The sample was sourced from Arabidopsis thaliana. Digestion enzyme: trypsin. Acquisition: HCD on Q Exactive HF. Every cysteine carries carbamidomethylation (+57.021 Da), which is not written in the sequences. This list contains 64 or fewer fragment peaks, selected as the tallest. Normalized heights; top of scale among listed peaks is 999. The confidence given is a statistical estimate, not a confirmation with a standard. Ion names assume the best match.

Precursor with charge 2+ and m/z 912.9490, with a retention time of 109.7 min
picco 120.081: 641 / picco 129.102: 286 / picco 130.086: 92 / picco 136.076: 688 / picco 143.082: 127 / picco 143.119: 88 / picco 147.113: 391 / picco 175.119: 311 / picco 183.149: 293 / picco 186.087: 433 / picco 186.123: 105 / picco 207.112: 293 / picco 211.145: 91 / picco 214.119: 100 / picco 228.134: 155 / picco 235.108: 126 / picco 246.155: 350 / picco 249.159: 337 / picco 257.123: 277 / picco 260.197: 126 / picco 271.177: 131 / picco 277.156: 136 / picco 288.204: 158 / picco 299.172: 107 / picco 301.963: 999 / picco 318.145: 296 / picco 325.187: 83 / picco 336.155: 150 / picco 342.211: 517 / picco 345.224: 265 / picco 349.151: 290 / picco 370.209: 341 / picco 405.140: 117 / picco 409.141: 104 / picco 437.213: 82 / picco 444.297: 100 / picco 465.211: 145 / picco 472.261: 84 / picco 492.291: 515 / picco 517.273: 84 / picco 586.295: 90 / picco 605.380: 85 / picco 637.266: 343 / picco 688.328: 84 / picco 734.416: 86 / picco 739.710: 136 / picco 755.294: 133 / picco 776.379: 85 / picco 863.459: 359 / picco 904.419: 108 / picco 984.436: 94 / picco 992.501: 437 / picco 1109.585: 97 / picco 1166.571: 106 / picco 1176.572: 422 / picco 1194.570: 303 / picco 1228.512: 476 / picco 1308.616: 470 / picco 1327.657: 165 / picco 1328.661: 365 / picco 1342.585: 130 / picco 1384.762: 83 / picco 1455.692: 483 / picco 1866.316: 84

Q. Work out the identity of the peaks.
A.
| m/z | ion |
|---|---|
| 175.119 | y1 +R |
| 246.155 | y2 +A |
| 345.224 | y3 +V |
| 492.291 | y4 +F |
| 605.380 | y5 +I |
| 734.416 | y6 +E |
| 863.459 | y7 +E |
| 992.501 | y8 +E |
| 1194.570 | y9 +W[Oxidation] |
| 1308.616 | y10 +N |
| 1455.692 | y11 +F |
| 143.082 | b2 +AA |
| 257.123 | b4 +GG |
| 370.209 | b5 +L |
| 517.273 | b6 +F |
| 1176.572 | y9-H2O |
| 776.379 | y12-NH3^2 |
| 342.211 | a5 |
| 186.087 | internal AGG |
| 228.134 | internal GGL |
| 299.172 | internal AGGL |
| 120.081 | imm. F |

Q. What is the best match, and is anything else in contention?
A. AAGGLFNW[Oxidation]EEEIFVAR
Estimated confidence: fairly high, 90%